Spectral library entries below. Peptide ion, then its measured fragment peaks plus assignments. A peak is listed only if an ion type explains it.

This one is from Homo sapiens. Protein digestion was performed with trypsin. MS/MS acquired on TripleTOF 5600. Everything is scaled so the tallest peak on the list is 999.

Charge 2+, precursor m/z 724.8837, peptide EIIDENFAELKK
-----
[86.093, 224] = imm(L/I)
[215.135, 999] = a2
[225.123, 111] = b2-H2O
[229.115, 241] = int. ID
[243.134, 224] = b2
[244.090, 83] = int. EN
[275.206, 138] = y2
[338.203, 83] = b3-H2O
[341.104, 97] = int. DEN-H2O
[359.115, 152] = int. DEN
[388.285, 181] = y3
[517.329, 187] = y4
[547.280, 97] = y9 2+
[588.361, 167] = y5
[603.808, 290] = y10 2+
[715.876, 349] = parent-H2O 2+
[735.441, 212] = y6
[843.388, 83] = b7-H2O
[849.487, 334] = y7
[960.505, 237] = y8-H2O
[978.511, 337] = y8
[1075.544, 142] = y9-H2O
[1076.509, 161] = y9-NH3
[1093.537, 310] = y9
[1206.646, 421] = y10
-----
Confidence in the match: 0.99

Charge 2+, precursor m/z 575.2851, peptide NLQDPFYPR
-----
[86.093, 215] = imm(L/I)
[136.074, 70] = imm(Y)
[255.145, 54] = y2-NH3
[272.166, 165] = y2
[340.184, 60] = y5 2+
[679.349, 999] = y5
[715.339, 49] = b6
[794.391, 147] = y6
[922.437, 253] = y7
-----
Confidence in the match: 0.99

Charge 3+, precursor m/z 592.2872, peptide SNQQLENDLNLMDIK
-----
[86.099, 924] = imm(L/I)
[104.054, 340] = imm(M)
[129.103, 303] = y1-H2O
[147.115, 317] = y1
[260.200, 693] = y2
[330.144, 454] = b3
[375.224, 303] = y3
[458.202, 902] = b4
[506.270, 737] = y4
[571.274, 760] = b5
[619.344, 878] = y5
[716.351, 454] = y6-NH3
[733.394, 999] = y6
[846.463, 637] = y7
[912.383, 265] = b8-NH3
[929.383, 685] = b8
[961.506, 352] = y8
[1075.551, 400] = y9
-----
Confidence in the match: 0.99

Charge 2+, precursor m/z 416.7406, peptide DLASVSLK
-----
[86.095, 75] = imm(L/I)
[147.112, 26] = y1
[187.107, 44] = int. SV
[201.120, 999] = a2
[229.115, 275] = b2
[260.193, 84] = y2
[274.139, 54] = int. SVS
[300.152, 80] = b3
[347.225, 155] = y3
[446.288, 67] = y4
[533.331, 410] = y5
[586.349, 62] = y6-H2O
[604.359, 950] = y6
-----
Confidence in the match: 0.99

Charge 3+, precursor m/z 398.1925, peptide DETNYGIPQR
-----
[86.095, 304] = imm(L/I)
[175.118, 163] = y1
[200.621, 139] = y3 2+
[217.080, 58] = a2
[245.076, 69] = b2
[286.149, 105] = y2-NH3
[303.177, 64] = y2
[383.206, 63] = y3-NH3
[400.231, 999] = y3
[442.157, 69] = b4-H2O
[460.163, 148] = b4
[513.317, 61] = y4
[570.343, 54] = y5
[623.237, 61] = b5
[662.237, 93] = b6-H2O
[663.235, 148] = b6-NH3
[680.265, 180] = b6
-----
Confidence in the match: 0.99